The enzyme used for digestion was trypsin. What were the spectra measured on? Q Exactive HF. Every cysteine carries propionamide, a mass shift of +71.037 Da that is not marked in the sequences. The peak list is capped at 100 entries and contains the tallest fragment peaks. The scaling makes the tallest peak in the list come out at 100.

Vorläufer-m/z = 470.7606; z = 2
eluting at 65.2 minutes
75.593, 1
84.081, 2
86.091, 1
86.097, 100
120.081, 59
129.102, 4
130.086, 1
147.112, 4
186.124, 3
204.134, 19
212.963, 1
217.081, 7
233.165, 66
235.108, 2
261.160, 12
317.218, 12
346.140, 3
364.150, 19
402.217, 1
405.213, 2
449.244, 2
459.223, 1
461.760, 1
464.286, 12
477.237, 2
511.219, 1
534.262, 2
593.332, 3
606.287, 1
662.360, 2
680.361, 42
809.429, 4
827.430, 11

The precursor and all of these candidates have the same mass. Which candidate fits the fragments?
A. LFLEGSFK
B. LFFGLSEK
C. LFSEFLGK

LFSEFLGK, listed as C. Looking at matched b and y ions, we get 4 for A, 4 for B and 9 for C.

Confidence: confident, 99%
Ion assignments: imm(K-NH3) = 84.081, imm(L/I) = 86.097, imm(F) = 120.081, y1-H2O = 129.102, y1-NH3 = 130.086, y1 = 147.112, y2-H2O = 186.124, y2 = 204.134, int(SE) = 217.081, a2 = 233.165, int(FS) = 235.108, b2 = 261.160, y3 = 317.218, int(FSE-H2O) = 346.140, int(FSE) = 364.150, y7-H2O++ = 405.213, b4-H2O = 459.223, p-H2O++ = 461.760, y4 = 464.286, b4 = 477.237, int(FSEF) = 511.219, y5 = 593.332, b5-H2O = 606.287, y6 = 680.361, y7 = 827.430